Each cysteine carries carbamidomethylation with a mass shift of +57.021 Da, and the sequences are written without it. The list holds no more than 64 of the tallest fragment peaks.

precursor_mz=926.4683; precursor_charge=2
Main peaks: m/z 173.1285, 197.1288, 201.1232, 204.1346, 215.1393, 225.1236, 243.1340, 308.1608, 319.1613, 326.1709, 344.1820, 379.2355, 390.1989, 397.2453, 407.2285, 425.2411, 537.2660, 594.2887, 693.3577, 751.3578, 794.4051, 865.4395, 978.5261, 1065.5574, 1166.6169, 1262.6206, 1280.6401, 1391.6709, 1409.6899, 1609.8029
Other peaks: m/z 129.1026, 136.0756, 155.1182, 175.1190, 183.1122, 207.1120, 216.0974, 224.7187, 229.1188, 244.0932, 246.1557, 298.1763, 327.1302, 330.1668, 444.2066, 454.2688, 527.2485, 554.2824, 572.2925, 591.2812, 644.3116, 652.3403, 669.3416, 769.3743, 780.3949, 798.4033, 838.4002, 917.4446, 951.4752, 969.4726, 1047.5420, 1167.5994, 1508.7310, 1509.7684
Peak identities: 129.1026 = y1-H2O | 173.1285 = int. TV-CO | 183.1122 = int. TV-H2O | 201.1232 = int. TV | 204.1346 = y2 | 215.1393 = a2 | 216.0974 = int. NT | 225.1236 = b2-H2O | 229.1188 = int. VE | 243.1340 = b2 | 244.0932 = int. EN | 319.1613 = y3 | 326.1709 = b3-H2O | 330.1668 = int. TVE | 344.1820 = b3 | 390.1989 = y4 | 425.2411 = b4-H2O | 444.2066 = int. TVEN | 537.2660 = y5 | 554.2824 = b5-H2O | 572.2925 = b5 | 594.2887 = y6 | 693.3577 = y7 | 769.3743 = b7-H2O | 794.4051 = y8 | 865.4395 = y9 | 978.5261 = y10 | 1047.5420 = y11-H2O | 1065.5574 = y11 | 1280.6401 = y13 | 1391.6709 = y14-H2O | 1409.6899 = y14 | 1609.8029 = y16
Likeliest peptide: ELTVENTSIATVGFADGK
Match confidence: secure, 99%
Alternative assignments: n/a
Monoisotopic mass: 1850.9262 Da
Precursor error: -2.2 ppm
Matched intensity: 80%
Bonds covered: 14 of 17
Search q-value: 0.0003
Neutral mass: 1850.922 Da
Order not shown by the fragments: E1-L2, N6-T7, G17-K18

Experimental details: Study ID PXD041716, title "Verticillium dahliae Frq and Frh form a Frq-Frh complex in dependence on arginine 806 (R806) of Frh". Derived from Verticillium dahliae JR2. Sample conditions: strain: JR2; material: mycelium; medium: simulated xylem medium; time: 2 days; extract: GFP pull-down eluate. Digested with trypsin. Data acquired on Q Exactive HF. Peaks come from MaxQuant's processed lists, in which most multiply charged fragments are given as 1+.